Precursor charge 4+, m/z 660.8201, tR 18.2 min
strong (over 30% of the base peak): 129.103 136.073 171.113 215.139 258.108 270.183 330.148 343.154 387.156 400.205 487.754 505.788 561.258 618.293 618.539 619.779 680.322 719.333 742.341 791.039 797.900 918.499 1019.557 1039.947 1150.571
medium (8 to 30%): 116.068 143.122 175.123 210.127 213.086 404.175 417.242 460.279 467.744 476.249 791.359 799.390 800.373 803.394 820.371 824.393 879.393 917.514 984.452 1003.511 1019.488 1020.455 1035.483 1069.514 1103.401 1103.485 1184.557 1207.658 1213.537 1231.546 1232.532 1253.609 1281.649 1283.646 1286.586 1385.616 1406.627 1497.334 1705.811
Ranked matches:
- GIVFKEDTEYVKDETSPDHFQR: 0.90
Explained intensity: 29% | Bonds covered: 8 of 21 | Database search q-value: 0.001 | Precursor neutral mass: 2639.251 Da | Order taken from the database: G1-I2, K5-E9, Y10-V11, D13-S16, P17-Q21
Matched peaks:
mz,ion
171.113,b2
791.039,y19+++
270.183,b3
680.322,y11++
343.154,y5-NH3++
400.205,y6++
618.293,y20++++
618.539,y20++++ M+1
1039.947,y17-NH3++
175.123,y1
417.242,b4
799.390,y6
1019.488,b9
1103.485,y18-H2O++
1213.537,y10-H2O
1231.546,y10
1281.649,b11

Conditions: The sample: organism: Schwanniomyces etchellsii; strain: CECT 11406; material: yeast cells. Protease for the digest: trypsin. Recorded on TripleTOF 6600+.